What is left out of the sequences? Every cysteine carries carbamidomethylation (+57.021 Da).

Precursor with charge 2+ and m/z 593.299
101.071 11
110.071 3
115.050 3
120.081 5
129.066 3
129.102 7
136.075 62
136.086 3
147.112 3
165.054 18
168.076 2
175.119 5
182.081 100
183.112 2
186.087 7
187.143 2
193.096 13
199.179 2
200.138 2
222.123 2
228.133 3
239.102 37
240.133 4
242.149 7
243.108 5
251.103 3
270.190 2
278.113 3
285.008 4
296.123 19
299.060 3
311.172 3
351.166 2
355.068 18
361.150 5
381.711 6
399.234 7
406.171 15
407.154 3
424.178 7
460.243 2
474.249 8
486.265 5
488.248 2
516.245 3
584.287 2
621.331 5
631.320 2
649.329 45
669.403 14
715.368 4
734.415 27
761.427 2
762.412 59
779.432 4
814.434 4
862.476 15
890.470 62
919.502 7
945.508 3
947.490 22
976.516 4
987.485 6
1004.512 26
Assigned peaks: y1 +Y (182.08) | y2 +G (239.10) | y3 +G (296.12) | y4 +Q (424.18) | b2 +RL (270.19) | b3 +E (399.23) | b4 +S (486.27) | b5 +Y (649.33) | b6 +I (762.41) | b6(2+) (381.71) | b7 +Q (890.47) | b8 +G (947.49) | b8(2+) (474.25) | b9 +G (1004.51) | y3-H2O (278.11) | y4-H2O (406.17) | y4-NH3 (407.15) | b5-H2O (631.32) | b9-NH3 (987.49) | a5 (621.33) | a6 (734.42) | a7 (862.48) | a8 (919.50) | a9 (976.52) | precursor-H2O(2+) (584.29) | int. GG (115.05) | int. QG (186.09) | int. IQ (242.15) | int. QGG (243.11) | int. SY (251.10) | immonium Q (101.07) | immonium Y (136.08)
Possible peptides:
1. RLESYIQGGY (0.99)
Modified residues: none
Elemental formula: C53H80N14O17
Calculated monoisotopic mass: 1184.5826 Da
Explained intensity: 80%
Backbone bonds with an ion: 8 of 9
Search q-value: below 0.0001
Order not shown by the fragments: R1-L2

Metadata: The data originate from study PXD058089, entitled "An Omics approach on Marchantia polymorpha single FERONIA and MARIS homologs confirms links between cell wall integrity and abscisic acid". The biological source of the sample is Marchantia polymorpha. Sample details: run type: fraction series; material: thallus with rhizoids; pooled conditions: Tak-1, Tak-2, Mpfer-1, Mpmri-1; extract: strong cation exchange fractionation; fraction: SCX fraction 8. Digestion enzyme: trypsin. Mass spectrometer Q Exactive Plus, fragmentation HCD.